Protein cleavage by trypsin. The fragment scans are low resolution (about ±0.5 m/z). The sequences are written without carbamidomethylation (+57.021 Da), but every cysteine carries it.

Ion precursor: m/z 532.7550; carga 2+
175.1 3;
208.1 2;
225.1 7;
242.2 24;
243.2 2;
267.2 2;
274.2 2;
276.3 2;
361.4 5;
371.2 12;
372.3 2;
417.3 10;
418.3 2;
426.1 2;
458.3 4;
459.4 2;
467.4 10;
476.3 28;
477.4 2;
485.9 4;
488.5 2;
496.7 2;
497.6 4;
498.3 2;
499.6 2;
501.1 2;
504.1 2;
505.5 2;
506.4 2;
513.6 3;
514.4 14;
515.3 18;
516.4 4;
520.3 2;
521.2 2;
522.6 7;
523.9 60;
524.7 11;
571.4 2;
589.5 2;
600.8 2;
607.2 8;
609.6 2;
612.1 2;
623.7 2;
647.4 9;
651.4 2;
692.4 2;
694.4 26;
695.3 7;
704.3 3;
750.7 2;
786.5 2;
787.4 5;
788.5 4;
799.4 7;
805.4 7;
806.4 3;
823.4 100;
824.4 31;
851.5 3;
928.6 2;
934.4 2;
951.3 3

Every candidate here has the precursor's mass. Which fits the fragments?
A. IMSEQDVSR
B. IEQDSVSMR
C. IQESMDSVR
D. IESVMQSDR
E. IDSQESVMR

It's C: IQESMDSVR.

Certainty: high, 99%
Labelled peaks: {"823.4": "y7", "523.9": "parent-18^2+", "824.4": "y7 M+1", "476.3": "y4", "694.4": "y6", "242.2": "b2", "371.2": "b3", "467.4": "y8-18^2+", "225.1": "b2-17", "805.4": "y7-18", "695.3": "y6 M+1", "361.4": "y3", "704.3": "b6", "175.1": "y1", "934.4": "y8-17", "372.3": "b3 M+1", "571.4": "b5-18", "274.2": "y2", "477.4": "y4 M+1"}